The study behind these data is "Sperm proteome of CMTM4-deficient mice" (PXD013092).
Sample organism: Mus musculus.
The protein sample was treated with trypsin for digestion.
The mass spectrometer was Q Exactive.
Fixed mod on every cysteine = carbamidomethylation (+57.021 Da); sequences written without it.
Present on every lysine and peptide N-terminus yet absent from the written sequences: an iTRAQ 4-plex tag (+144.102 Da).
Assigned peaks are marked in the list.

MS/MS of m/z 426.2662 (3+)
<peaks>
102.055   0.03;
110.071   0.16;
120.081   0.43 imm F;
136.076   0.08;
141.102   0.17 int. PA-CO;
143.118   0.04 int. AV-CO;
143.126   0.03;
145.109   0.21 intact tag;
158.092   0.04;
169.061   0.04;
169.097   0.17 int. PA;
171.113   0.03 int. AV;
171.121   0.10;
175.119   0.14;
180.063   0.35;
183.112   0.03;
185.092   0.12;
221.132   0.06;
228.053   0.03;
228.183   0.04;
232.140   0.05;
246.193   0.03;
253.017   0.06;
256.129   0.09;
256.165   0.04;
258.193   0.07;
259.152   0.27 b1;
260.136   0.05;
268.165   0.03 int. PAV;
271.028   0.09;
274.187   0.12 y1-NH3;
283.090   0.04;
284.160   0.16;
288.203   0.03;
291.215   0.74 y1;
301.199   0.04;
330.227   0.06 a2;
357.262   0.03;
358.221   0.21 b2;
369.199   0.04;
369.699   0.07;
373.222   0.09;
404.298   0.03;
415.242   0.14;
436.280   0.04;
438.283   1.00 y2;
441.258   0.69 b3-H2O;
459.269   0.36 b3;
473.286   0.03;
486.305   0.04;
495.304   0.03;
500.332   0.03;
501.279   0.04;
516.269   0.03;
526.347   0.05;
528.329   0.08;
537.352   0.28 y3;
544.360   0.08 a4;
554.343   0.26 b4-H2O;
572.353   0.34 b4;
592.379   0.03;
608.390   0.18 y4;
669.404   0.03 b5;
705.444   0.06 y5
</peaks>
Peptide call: NVTLPAVFK
How sure: very strong
PTMs: only the fixed ones
Chemical formula: C55[13C]6H101N13[15N]2O14
Cleavages seen: 8 of 8
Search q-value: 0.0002
Source protein: Large ribosomal subunit protein uL4 (Rpl4, Q9D8E6)
Location: 21-29
Species: Mus musculus
Neutral mass: 1275.777 Da